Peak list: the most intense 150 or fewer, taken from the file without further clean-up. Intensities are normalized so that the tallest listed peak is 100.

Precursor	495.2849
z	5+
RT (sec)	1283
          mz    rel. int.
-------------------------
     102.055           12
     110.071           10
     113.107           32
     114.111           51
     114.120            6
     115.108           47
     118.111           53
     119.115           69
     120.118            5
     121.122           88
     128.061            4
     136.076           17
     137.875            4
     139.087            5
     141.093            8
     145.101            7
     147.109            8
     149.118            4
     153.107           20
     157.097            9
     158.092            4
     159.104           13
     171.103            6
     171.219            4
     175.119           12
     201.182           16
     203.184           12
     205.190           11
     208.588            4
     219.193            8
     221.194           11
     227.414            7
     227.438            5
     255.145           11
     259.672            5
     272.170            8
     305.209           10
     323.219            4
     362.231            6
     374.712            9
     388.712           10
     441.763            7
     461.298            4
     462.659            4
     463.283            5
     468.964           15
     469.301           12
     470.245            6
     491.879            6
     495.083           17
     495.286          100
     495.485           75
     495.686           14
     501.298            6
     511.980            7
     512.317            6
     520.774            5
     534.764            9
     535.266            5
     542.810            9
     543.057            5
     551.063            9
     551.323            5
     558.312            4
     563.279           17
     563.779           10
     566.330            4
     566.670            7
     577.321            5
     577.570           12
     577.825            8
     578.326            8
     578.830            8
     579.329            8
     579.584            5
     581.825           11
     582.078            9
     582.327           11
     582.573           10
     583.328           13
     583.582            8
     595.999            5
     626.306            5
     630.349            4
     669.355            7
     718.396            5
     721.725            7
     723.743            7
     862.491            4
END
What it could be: {"[iTRAQ8plex]-GREEYEGPNK[iTRAQ8plex]K[iTRAQ8plex]PR": 0.99}
Modified residues: an iTRAQ 8-plex tag on the N-terminus, an iTRAQ 8-plex tag on K10 and an iTRAQ 8-plex tag on K11 | Elemental formula: C87[13C]21H178N31[15N]3O31 | Monoisotopic mass: 2471.4013 Da | Precursor error: -5.3 ppm | Explained intensity: 64% | Measured neutral mass: 2471.388 Da | Residues the ladder does not order: P8-K11
Peak assignments:
- 175.12: y1
- 272.17: y2
- 468.96: y7^3
- 511.98: y8^3
- 566.33: y9^3
- 362.23: b1
- 259.67: b2^2
- 388.71: b4^2
- 470.25: b5^2
- 534.76: b6^2
- 563.28: b7^2
- 158.09: y1-NH3
- 255.15: y2-NH3
- 501.30: b2-NH3
- 630.35: b3-NH3
- 491.88: parent-NH3^5
- 495.29: parent^5
- 102.06: Imm-E
- 136.08: Imm-Y
- 305.21: intact tag
- 113.11: tag reporter
- 114.11: tag reporter
- 114.12: tag reporter
- 115.11: tag reporter
- 118.11: tag reporter
- 119.12: tag reporter
- 120.12: tag reporter
- 121.12: tag reporter
- 469.30: y7^3 iso1
- 495.49: parent^5 iso1
- 495.69: parent^5 iso2
- 512.32: y8^3 iso1
- 535.27: b6^2 iso1
- 563.78: b7^2 iso1

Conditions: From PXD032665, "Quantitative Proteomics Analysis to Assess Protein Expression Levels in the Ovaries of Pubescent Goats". The origin of the sample is Capra hircus. Experimental condition: strain: Anhui white goat; material: ovary; itraq mix: prepubertal and pubertal ovaries. Proteolytic enzyme: trypsin. Note that the instrument was Q Exactive HF.